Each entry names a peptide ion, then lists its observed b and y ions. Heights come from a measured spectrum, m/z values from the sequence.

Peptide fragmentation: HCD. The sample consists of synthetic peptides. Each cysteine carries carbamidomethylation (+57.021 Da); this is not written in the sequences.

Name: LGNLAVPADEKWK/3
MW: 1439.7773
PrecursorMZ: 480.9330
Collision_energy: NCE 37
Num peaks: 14
147.11 18 y1
171.11 23 b2
285.16 70 b3
333.19 22 y2
398.24 12 b4
437.23 60 y7++
461.29 14 y3
469.28 11 b5
590.33 16 y4
705.36 26 y5
776.39 40 y6
873.45 100 y7
972.51 10 y8
1043.55 7 y9

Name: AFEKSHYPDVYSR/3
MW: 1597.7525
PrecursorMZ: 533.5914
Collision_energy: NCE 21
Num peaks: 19
175.12 5 y1
219.11 15 b2
350.67 7 b6++
368.68 100 y6++
425.21 6 y3
432.21 64 b7++
450.22 27 y7++
524.28 30 y4
538.25 14 b9++
562.26 8 y9++
587.78 4 b10++
626.31 13 y10++
639.31 6 y5
669.31 4 b11++
690.83 44 y11++
700.34 33 b6
736.36 79 y6
764.36 5 y12++
863.40 31 b7

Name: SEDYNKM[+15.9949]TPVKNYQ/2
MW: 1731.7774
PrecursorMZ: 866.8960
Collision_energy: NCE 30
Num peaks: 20
147.08 55 y1
217.08 56 b2
310.14 68 y2
332.11 98 b3
424.18 24 y3
495.17 16 b4
552.28 81 y4
609.22 21 b5
701.35 23 y11++
712.33 43 b12++
737.31 20 b6
748.40 100 y6
758.86 31 y12++
793.86 42 b13++
849.45 41 y7
884.35 14 b7
985.39 32 b8
996.48 25 y8
1124.58 20 y9
1181.51 26 b10

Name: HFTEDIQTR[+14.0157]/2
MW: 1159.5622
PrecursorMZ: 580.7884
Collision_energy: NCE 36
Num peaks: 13
189.13 14 y1
285.13 78 b2
290.18 3 y2
386.18 2 b3
418.24 6 y3
531.32 41 y4
630.25 6 b5
646.35 16 y5
743.34 2 b6
775.39 19 y6
871.39 2 b7
876.44 100 y7
1023.51 69 y8

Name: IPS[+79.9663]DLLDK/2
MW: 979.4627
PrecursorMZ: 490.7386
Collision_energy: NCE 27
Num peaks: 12
147.11 9 y1
211.14 4 b2
262.14 4 y2
375.22 2 y3
434.20 100 y7++
488.31 2 y4
493.17 2 b4
603.33 1 y5
606.25 2 b5
719.34 1 b6
834.36 3 b7
867.39 10 y7

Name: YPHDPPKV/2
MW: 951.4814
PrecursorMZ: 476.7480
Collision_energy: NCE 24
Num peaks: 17
118.09 2 y1
246.18 3 y2
261.12 7 b2
343.23 2 y3
346.69 100 y6++
354.16 3 b6++
395.22 21 y7++
398.18 4 b3
418.21 24 b7++
440.29 87 y4
513.21 61 b4
555.31 3 y5
610.26 5 b5
692.37 11 y6
707.31 6 b6
789.43 3 y7
835.41 2 b7

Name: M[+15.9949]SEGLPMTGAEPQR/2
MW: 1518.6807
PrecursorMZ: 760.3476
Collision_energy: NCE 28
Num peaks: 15
175.12 3 y1
235.07 11 b2
364.12 6 b3
400.23 12 y3
421.14 12 b4
493.74 6 y9++
529.27 3 y4
534.22 12 b5
657.33 6 y6
758.38 7 y7
889.42 3 y8
986.47 100 y9
1099.56 3 y10
1156.58 10 y11
1285.62 4 y12

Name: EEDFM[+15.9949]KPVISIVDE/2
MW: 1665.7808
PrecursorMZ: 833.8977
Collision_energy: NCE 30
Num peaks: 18
148.06 45 y1
259.09 17 b2
263.09 100 y2
362.16 43 y3
374.12 7 b3
553.27 6 b9++
562.27 7 y5
596.78 11 b10++
668.22 22 b5
796.32 11 b6
871.48 4 y8
992.44 14 b8
999.57 7 y9
1105.52 19 b9
1146.61 10 y10
1192.56 30 b10
1305.64 12 b11
1404.71 5 b12

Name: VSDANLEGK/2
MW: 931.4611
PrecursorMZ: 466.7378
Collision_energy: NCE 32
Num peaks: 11
147.11 12 y1
187.11 29 b2
204.13 21 y2
302.13 4 b3
333.18 18 y3
446.26 11 y4
560.30 15 y5
631.34 29 y6
729.34 2 b7
746.37 62 y7
833.40 100 y8

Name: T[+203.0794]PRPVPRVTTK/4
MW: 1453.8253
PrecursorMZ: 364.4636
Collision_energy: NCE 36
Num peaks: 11
147.11 17 y1
248.16 6 y2
349.21 3 y3
351.22 2 y6++
384.24 6 y10+++
448.28 1 y4
449.28 7 y8++
527.33 11 y9++
575.86 100 y10++
701.43 35 y6
897.55 50 y8